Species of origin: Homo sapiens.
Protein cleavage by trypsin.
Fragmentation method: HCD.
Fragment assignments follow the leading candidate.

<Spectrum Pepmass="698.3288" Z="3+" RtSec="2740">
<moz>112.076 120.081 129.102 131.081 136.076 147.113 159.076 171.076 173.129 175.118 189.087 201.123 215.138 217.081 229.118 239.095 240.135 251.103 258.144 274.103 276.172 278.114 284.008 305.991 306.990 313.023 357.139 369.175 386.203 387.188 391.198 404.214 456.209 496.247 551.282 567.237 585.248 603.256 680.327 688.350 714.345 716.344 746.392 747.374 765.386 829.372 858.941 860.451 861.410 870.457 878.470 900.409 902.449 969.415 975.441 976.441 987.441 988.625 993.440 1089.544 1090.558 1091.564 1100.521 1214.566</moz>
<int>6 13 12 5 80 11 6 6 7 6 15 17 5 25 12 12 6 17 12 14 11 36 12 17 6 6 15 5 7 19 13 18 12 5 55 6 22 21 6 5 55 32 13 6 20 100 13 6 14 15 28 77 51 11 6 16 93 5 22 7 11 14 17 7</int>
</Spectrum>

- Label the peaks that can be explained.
  y1 147.11, y3 404.21, y4 551.28, y5 714.35, y6 829.37, y7 900.41, y8 987.44, y9 1100.52, y10 1214.57, b2 217.08, b3 274.10, b6 603.26, b7 716.34, y1-H2O 129.10, y2-H2O 258.14, y3-H2O 386.20, y3-NH3 387.19, b4-H2O 357.14, b5-H2O 456.21, b6-H2O 585.25, b9-H2O 975.44, a2 189.09, a7 688.35, int GT-CO 131.08, int GT 159.08, int TV-CO 173.13, int TV 201.12, int VE 229.12, int YN 278.11, int IYN 391.20, Imm-F 120.08, Imm-Y 136.08

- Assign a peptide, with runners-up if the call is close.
  TDGTVEIYNLSAN(deam)YFQEK (confident)

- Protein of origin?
  U3 small nucleolar RNA-associated protein 4 homolog (UTP4, Q969X6), residues 36 to 53.

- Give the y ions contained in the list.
  y1, y3, y4, y5, y6, y7, y8, y9 and y10.